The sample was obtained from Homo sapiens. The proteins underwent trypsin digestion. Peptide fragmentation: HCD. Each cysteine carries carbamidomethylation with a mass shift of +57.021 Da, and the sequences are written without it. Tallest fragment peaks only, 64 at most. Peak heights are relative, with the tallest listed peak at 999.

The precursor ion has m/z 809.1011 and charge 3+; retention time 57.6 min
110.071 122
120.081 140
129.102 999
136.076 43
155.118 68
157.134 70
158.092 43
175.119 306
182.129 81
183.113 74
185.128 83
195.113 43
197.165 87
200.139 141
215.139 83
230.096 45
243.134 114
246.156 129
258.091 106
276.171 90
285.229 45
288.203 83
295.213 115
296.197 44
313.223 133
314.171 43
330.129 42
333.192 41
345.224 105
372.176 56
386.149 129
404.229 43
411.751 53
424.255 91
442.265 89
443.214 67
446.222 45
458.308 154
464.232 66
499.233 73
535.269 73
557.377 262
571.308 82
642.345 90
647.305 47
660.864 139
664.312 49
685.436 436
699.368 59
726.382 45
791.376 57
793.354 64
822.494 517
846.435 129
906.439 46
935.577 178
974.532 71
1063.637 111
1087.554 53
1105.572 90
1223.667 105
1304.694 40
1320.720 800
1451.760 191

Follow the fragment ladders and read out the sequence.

With a charge of 3+, the precursor at m/z 809.1011 amounts to 2424.281 Da as a neutral molecule.

Reading from the C-terminal end, the y series starts at water plus a proton (19.018):
y1 175.119: +156.101 = R
y2 246.156: +71.037 = A
y3 345.224: +99.068 = V
y4 458.308: +113.084 = L/I
y5 557.377: +99.069 = V
y6 685.436: +128.059 = Q
y7 822.494: +137.058 = H
y8 935.577: +113.083 = L/I
y9 1063.637: +128.060 = Q
y10 1223.667: +160.030 = C(+57.02)
y11 1320.720: +97.053 = P
y12 1451.760: +131.040 = M
Gap between the last y ion and the whole peptide (MH+): 973.53 = unidentified residues

The b-ion series, read from the N-terminus, with a start of 1.007 (one proton):
b2 200.139: +199.132 = maybe A + K; order not shown
b3 313.223: +113.084 = L/I
b4 442.265: +129.042 = E
b5 571.308: +129.043 = E
b6 642.345: +71.037 = A
b7 699.368: +57.023 = G
b8 846.435: +147.067 = F
b9 974.532: +128.097 = K
b10 1105.572: +131.040 = M

So far the sequence reads <199.132>LEEAGFKMPCQLHQVLVAR, with masses in place of the unread parts. I and L are not distinguished.

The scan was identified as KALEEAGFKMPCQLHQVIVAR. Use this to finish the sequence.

KA weighs 199.132, for the gap of 199.132.
Its calculated mass is 2424.277 Da, and the precursor gives 2424.281.

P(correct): 0.99
Peak identities: 1320.720 y_11; 822.494 y_7; 685.436 y_6; 175.119 y_1; 557.377 y_5; 1451.760 y_12; 935.577 y_8; 458.308 y_4; 200.139 b_2; 120.081 imm F; 660.864 y_11(2+); 313.223 b_3; 846.435 b_8; 246.156 y_2; 386.149 int PCQ; 110.071 imm H; 295.213 b_3-18; 243.134 int LE; 1063.637 y_9; 258.091 int PC; 345.224 y_3; 1223.667 y_10; 424.255 b_4-18; 276.171 int FK; 1105.572 b_10; 642.345 b_6; 442.265 b_4; 185.128 int AL; 215.139 int LE-28; 571.308 b_5; 182.129 b_2-18; 183.113 b_2-17; 499.233 int PCQL; 974.532 b_9; 157.134 int AL-28; 443.214 int ALEE; 464.232 int GFKM; 699.368 b_7; 372.176 int LEE; 411.751 y_7(2+); 1087.554 b_10-18; 726.382 y_12(2+); 230.096 int PC-28; 285.229 a_3; 296.197 b_3-17; 158.092 y_1-17; 314.171 int ALE; 404.229 int AGFK; 330.129 int EEA; 333.192 int GFK